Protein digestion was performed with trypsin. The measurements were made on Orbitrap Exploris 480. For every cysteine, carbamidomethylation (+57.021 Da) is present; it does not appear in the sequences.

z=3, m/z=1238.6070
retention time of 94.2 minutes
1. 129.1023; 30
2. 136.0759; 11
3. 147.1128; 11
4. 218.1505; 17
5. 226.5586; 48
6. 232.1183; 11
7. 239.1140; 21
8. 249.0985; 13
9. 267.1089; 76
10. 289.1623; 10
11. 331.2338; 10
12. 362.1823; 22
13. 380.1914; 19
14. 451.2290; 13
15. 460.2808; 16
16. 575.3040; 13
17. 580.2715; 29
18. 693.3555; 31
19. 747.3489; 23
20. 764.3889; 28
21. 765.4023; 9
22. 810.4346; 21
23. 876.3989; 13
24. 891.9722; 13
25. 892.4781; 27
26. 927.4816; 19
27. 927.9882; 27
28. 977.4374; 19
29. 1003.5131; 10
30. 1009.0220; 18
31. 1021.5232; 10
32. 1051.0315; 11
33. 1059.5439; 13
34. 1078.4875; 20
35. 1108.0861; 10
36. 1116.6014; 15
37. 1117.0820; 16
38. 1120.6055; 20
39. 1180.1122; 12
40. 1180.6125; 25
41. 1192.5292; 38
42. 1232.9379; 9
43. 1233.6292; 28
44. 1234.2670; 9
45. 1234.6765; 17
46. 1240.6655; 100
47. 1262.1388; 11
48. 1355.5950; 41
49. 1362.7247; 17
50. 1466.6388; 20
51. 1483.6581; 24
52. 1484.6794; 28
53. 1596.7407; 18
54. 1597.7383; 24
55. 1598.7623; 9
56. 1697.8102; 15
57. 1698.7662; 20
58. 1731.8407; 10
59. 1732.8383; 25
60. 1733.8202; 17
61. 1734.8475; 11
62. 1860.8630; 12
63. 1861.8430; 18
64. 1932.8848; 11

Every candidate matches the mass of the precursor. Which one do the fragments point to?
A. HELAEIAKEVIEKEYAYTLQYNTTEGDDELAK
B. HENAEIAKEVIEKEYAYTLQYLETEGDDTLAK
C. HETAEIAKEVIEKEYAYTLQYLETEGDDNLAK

A, peptide HELAEIAKEVIEKEYAYTLQYNTTEGDDELAK. A count of matched b and y ions gives 31 for A, 7 for B and 4 for C.

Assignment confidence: 0.99
Interpreted peaks:
267.1089: b2+
1355.5950: y12+
1192.5292: y11+
693.3555: b6+
129.1023: y1-H2O+
580.2715: b5+
764.3889: b7+
927.9882: b16++ 13C
892.4781: b8+
1180.6125: b20++ 13C
1483.6581: y13+
1597.7383: y14+ 13C
747.3489: y7+
362.1823: b3-H2O+
239.1140: a2+
810.4346: b14++
1120.6055: b10+
1466.6388: y13-NH3+
1078.4875: y10+
927.4816: b16++
380.1914: b3+
977.4374: y9+
1009.0220: b17++
1596.7407: y14+
218.1505: y2+
1362.7247: b12+
460.2808: y4+
1697.8102: y15+
1059.5439: b18++
451.2290: b4+
575.3040: y5+
876.3989: y8+
249.0985: b2-H2O+
891.9722: b15++
1860.8630: y16+
1180.1122: b20++
136.0759: Imm-Y
1051.0315: b18-NH3++
147.1128: y1+
331.2338: y3+
1003.5131: b9-H2O+
1021.5232: b9+
1232.9379: precursor-NH3+++